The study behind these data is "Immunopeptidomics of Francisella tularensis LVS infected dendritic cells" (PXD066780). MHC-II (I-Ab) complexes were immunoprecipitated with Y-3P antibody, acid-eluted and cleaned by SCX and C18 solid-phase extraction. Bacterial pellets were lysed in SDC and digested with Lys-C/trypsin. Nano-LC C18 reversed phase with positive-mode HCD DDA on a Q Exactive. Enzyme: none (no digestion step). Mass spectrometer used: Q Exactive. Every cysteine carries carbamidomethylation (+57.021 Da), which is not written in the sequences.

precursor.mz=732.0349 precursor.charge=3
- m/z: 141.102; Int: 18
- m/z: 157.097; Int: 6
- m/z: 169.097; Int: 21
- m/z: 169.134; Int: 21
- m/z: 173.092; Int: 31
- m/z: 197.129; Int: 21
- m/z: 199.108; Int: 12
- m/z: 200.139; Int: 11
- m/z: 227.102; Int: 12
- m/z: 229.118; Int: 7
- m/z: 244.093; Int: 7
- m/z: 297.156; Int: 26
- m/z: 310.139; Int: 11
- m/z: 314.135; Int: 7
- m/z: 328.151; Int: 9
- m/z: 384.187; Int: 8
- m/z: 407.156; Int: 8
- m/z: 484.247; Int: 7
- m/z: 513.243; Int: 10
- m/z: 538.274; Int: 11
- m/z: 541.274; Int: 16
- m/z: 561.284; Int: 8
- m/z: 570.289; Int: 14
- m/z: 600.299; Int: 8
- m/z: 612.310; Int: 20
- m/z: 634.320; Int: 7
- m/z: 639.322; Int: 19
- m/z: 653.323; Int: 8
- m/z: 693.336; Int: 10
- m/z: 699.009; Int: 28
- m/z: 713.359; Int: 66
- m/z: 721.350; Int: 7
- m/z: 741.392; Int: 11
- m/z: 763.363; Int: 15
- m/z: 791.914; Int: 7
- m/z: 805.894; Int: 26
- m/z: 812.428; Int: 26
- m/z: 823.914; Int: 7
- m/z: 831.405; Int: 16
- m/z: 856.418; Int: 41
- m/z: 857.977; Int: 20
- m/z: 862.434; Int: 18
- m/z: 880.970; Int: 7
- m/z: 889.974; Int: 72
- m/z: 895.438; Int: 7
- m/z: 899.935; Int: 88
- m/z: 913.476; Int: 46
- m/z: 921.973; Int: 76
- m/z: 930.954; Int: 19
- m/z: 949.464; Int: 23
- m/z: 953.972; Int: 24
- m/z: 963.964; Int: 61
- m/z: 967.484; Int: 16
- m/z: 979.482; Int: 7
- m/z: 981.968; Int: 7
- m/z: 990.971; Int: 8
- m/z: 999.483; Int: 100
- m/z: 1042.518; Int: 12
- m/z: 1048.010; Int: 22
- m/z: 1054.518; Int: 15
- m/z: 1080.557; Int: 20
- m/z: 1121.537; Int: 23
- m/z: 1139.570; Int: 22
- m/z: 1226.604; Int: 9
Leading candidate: VPAQSTFWRPQTQEERPH - 0.99
Mods: none
Calculated mass: 2193.0715 Da
Organism: Mus musculus
Precursor neutral mass: 2193.083 Da
Order not fixed by the main ion series: F7-W8, P10-E14, E15-H18
Interpreted peaks:
mz,ion
999.483,y16^2
899.935,y14^2
713.359,b7-18
963.964,y15^2
856.418,y13^2
699.009,y17^3
297.156,int. PAQ
805.894,y12^2
1121.537,y9
1048.010,y17^2
197.129,b2
169.134,a2
639.322,y10^2
538.274,y4
990.971,y16-17^2
384.187,int. PAQS